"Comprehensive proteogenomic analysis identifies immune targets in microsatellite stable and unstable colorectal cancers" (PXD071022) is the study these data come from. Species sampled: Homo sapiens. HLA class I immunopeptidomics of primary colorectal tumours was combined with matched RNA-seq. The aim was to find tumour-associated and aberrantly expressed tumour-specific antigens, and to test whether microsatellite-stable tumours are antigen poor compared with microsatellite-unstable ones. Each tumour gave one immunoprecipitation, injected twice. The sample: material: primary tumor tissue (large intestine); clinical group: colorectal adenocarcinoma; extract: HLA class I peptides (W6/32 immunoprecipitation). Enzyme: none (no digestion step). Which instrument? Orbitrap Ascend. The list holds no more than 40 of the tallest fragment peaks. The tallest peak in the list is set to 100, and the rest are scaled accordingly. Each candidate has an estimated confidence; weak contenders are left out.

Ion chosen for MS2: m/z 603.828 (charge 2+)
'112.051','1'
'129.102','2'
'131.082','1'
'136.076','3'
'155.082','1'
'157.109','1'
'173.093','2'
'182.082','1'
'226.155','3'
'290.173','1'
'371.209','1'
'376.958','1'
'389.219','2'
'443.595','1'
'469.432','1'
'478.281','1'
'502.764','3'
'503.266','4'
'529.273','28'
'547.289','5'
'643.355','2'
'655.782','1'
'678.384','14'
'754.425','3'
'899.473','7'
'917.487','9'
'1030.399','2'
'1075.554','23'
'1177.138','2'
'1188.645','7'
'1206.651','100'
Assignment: REKDPKYSAL - confident
Formula: C53H87N15O17
Theoretical neutral mass: 1205.6404 Da
Explained intensity: 84%
Bonds covered: 5 of 9
Taxon: Homo sapiens
Neutral mass: 1205.641 Da
Ions assigned: {"290.173": "y3+", "678.384": "y6+", "529.273": "b4+", "754.425": "b6+", "917.487": "b7+", "502.764": "b8++", "1075.554": "b9+", "899.473": "b7-H2O+", "1206.651": "precursor+", "389.219": "int PKY", "547.289": "int PKYSA", "136.076": "Y immonium"}